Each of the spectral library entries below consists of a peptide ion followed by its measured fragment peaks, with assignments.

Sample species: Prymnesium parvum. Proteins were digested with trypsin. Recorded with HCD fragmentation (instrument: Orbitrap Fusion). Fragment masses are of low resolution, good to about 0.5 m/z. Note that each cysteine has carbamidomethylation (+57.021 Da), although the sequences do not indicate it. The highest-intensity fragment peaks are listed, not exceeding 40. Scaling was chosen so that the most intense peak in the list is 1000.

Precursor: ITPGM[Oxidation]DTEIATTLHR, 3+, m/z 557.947
132.94 [118]
142.17 [457]
143.24 [131]
147.19 [147]
152.08 [114]
155.10 [153]
156.04 [113]
159.13 [172]
169.17 [175]
175.15 [415] = y1
185.19 [135]
187.16 [758] = a2
200.01 [118]
215.07 [485] = b2
235.16 [212]
253.17 [562]
260.12 [108]
274.14 [142]
302.10 [194]
312.23 [275] = y2 or b3
314.11 [169]
350.26 [125]
386.15 [116]
397.14 [160]
417.15 [168]
425.21 [118] = y3
425.52 [154]
486.62 [206] = y13^3
526.42 [263] = y4
555.32 [152]
627.34 [816] = y5
629.13 [251]
647.25 [493]
696.33 [140]
697.43 [287]
698.50 [1000] = y6
729.31 [456] = y13^2
760.29 [323]
767.51 [119]
811.51 [437] = y7
Certainty: 99%

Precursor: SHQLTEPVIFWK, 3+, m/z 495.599
129.08 [291] = y1-H2O
130.15 [419]
143.12 [405]
147.15 [302] = y1
157.08 [159]
159.12 [496] = Imm-W
169.18 [555]
171.11 [426]
175.18 [315]
197.17 [459] = a2
201.09 [286]
219.22 [210]
219.60 [194]
225.11 [880] = b2
233.16 [200]
247.15 [168]
261.24 [285]
310.20 [265]
325.26 [211] = a3
333.25 [636] = y2
334.20 [234]
336.24 [224]
336.71 [281]
353.10 [718] = b3
410.31 [323]
442.29 [391]
443.26 [426]
466.21 [405] = b4
480.29 [529] = y3
549.20 [332]
575.25 [192] = y4-H2O
593.32 [703] = y4
671.41 [575]
672.41 [1000]
678.36 [165] = b6-H2O
692.48 [280] = y5
696.20 [339]
743.53 [268]
789.55 [375] = y6
819.48 [277]
Certainty: 99%

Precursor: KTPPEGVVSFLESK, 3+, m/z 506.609
129.19 [509] = y1-H2O
130.18 [109]
136.13 [234]
147.06 [260] = y1
159.12 [275]
175.14 [214]
187.11 [122]
195.20 [146]
199.09 [152]
207.12 [326]
228.11 [225]
233.13 [185]
234.16 [482] = y2
235.15 [269]
243.17 [130]
246.15 [118]
279.12 [162]
284.15 [144]
316.15 [124]
324.16 [103]
327.20 [101] = b3
330.13 [116]
345.19 [273] = y3-H2O
363.18 [283] = y3
381.20 [157]
452.32 [195]
464.27 [260]
476.29 [441] = y4
480.31 [336]
563.28 [147]
592.27 [199] = b6-H2O
610.34 [764] = b6
623.32 [433] = y5
665.38 [141]
681.44 [110]
691.33 [144]
692.37 [190] = y6-H2O or b7-NH3
709.48 [617] = b7
710.39 [1000] = y6
809.43 [476] = y7
Certainty: 99%

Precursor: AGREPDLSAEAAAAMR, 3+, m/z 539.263
129.08 [517] = b2
130.00 [246]
131.15 [227]
136.14 [233]
143.18 [229] = b3^2
147.09 [293]
157.11 [422] = y1-H2O
159.10 [354]
173.06 [299]
175.13 [577] = y1
185.17 [264]
201.04 [440]
213.01 [216]
226.15 [206]
235.11 [223]
265.09 [213]
272.16 [492]
285.21 [209] = b3
289.14 [245] = y2-NH3
345.19 [189]
377.28 [407] = y3
414.17 [330] = b4
416.31 [304]
448.20 [745] = y4
449.15 [449]
490.31 [251]
519.24 [682] = y5
520.26 [494]
569.38 [189]
590.31 [1000] = y6
591.36 [651]
626.34 [470] = b6
627.45 [394]
719.29 [339] = y7
720.31 [592]
790.52 [342] = y8
808.40 [211] = b8-H2O
827.32 [219]
897.43 [193] = b9
898.64 [293]
Certainty: 99%